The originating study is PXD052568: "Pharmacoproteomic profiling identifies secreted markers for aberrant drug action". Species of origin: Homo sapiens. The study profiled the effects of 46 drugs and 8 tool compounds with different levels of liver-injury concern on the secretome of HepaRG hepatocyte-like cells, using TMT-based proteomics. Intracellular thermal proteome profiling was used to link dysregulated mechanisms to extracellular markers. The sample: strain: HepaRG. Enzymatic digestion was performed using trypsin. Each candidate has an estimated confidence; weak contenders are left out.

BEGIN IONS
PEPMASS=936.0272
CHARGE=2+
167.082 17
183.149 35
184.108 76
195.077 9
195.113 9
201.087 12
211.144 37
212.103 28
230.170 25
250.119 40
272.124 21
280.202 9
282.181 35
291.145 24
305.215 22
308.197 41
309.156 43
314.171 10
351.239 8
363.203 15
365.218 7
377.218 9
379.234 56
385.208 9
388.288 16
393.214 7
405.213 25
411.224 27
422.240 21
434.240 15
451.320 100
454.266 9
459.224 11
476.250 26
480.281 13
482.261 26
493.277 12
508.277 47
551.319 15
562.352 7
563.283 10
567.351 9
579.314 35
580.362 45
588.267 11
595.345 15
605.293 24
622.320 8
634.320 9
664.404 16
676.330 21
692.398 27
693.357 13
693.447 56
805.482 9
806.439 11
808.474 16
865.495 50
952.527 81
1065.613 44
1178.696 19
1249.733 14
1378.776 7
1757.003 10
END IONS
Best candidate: NPPLAEALLSGDLEK(tmtpro)
How sure: 99%
Molecular formula: C77[13C]7H140N18[15N]2O27 | Calculated monoisotopic mass: 1870.0372 Da | Mass error: +1.4 ppm | Intensity explained: 80% | Bonds covered: 14 of 14 | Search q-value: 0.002 | Source protein: Protein DDI1 homolog 2 (DDI2, Q5TDH0) | Protein positions: 156-170 | Species: Homo sapiens | Order taken from the database: none
Assignments:
451.320,y1
580.362,y2
693.447,y3
808.474,y4
865.495,y5
952.527,y6
1065.613,y7
1178.696,y8
1249.733,y9
1378.776,y10
1757.003,y14
212.103,b2
309.156,b3
422.240,b4
493.277,b5
622.320,b6
693.357,b7
806.439,b8
562.352,y2-H2O
195.077,b2-NH3
291.145,b3-H2O
405.213,b4-NH3
476.250,b5-NH3
605.293,b6-NH3
676.330,b7-NH3
184.108,a2
183.149,internal PL-CO
195.113,internal PP
201.087,internal AE
211.144,internal PL
272.124,internal AEA
282.181,internal PLA
308.197,internal PPL
314.171,internal LAE
379.234,internal PPLA
385.208,internal LAEA
411.224,internal PLAE
482.261,internal PLAEA
508.277,internal PPLAE
579.314,internal PPLAEA
595.345,internal PLAEAL
305.215,intact tag